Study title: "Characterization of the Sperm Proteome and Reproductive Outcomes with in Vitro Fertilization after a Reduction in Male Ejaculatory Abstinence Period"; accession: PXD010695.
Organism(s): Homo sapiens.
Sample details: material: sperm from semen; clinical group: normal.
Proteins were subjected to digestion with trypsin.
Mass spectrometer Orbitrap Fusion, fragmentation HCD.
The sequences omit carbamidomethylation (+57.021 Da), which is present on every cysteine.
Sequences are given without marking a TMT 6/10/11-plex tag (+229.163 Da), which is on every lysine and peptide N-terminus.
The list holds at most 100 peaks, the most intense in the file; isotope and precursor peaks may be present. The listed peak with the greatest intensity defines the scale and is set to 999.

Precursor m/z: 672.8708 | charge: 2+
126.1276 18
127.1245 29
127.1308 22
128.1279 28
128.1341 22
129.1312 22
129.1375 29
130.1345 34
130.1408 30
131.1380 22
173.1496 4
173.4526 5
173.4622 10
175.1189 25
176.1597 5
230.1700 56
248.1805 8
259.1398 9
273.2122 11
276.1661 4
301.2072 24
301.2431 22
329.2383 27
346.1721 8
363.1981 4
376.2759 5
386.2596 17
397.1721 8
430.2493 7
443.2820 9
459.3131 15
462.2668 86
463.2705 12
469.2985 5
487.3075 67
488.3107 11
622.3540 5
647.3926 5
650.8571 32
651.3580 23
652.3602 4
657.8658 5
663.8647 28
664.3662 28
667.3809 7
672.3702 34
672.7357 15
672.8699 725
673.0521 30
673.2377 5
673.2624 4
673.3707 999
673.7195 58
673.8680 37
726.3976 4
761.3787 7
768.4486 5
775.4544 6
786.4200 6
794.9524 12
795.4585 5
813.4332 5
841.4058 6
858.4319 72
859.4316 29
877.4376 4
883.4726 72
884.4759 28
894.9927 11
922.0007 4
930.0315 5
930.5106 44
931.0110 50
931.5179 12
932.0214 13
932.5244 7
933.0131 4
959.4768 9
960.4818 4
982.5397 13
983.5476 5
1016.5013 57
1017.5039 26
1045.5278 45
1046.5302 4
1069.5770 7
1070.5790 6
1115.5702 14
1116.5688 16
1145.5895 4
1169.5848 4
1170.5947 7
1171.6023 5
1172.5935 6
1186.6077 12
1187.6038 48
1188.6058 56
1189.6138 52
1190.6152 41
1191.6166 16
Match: VGTPPSDVSTR (99%)
Calculated monoisotopic mass: 1343.7248 Da
Matched intensity: 48%
Bonds covered: 9 of 10
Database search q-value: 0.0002
From protein: Protein FAM170A (FAM170A, A1A519)
Position in protein: 169-179
Protein's organism: Homo sapiens
Neutral mass: 1343.727 Da
Order not fixed by the main ion series: P5-S6
Annotated peaks:
m/z 175.12: y1 +R
m/z 276.17: y2 +T
m/z 363.20: y3 +S
m/z 462.27: y4 +V
m/z 761.38: y7 +PSD
m/z 858.43: y8 +P
m/z 959.48: y9 +T
m/z 1016.50: y10 +G
m/z 329.24: b1 +V
m/z 386.26: b2 +G
m/z 487.31: b3 +T
m/z 768.45: b6 +PPS
m/z 883.47: b7 +D
m/z 982.54: b8 +V
m/z 1069.58: b9 +S
m/z 259.14: y2-NH3
m/z 346.17: y3-NH3
m/z 841.41: y8-NH3
m/z 469.30: b3-H2O
m/z 301.24: a1
m/z 459.31: a3
m/z 663.86: precursor-H2O^2
m/z 672.87: precursor^2
m/z 397.17: int. PPSD
m/z 230.17: tag ion
m/z 126.13: reporter
m/z 127.12: reporter
m/z 127.13: reporter
m/z 128.13: reporter
m/z 128.13: reporter
m/z 129.13: reporter
m/z 129.14: reporter
m/z 130.13: reporter
m/z 130.14: reporter
m/z 131.14: reporter
m/z 463.27: y4 13C
m/z 488.31: b3 13C
m/z 664.37: precursor-H2O^2 13C
m/z 859.43: y8 13C
m/z 884.48: b7 13C
m/z 960.48: y9 13C
m/z 983.55: b8 13C
m/z 1017.50: y10 13C
m/z 1070.58: b9 13C